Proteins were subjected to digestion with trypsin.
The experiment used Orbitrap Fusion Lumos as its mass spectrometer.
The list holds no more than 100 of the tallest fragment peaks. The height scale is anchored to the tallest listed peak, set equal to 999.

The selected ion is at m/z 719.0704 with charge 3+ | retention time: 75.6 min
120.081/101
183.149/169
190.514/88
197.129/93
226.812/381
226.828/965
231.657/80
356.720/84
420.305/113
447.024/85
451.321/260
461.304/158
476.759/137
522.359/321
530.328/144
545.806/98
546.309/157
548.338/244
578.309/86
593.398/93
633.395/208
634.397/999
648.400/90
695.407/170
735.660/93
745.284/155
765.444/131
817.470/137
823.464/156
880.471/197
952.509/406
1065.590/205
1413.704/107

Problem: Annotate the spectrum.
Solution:
y1 +K[TMTpro]	451.32
y2 +A	522.36
y3 +A	593.40
y5 +GN[Deamidated]	765.44
y6 +D	880.47
y8++ +PI	545.81
b2 +[TMTpro]-GV	461.30
b3 +S	548.34
b4 +F	695.41
b5 +Q	823.46
b6 +E	952.51
b7 +L	1065.59
b3-H2O	530.33
immonium F	120.08

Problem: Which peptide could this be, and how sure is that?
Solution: [TMTpro]-GVSFQELPIDGN[Deamidated]AAK[TMTpro] (high)

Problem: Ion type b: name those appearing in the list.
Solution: b2, b3, b4, b5, b6 and b7.

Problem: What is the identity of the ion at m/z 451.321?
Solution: For m/z 451.321, the assignment is y1: the last residue (K), charge 1+.

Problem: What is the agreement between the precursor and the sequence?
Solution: The m/z calculates to 719.0679, so the error is +3.5 ppm.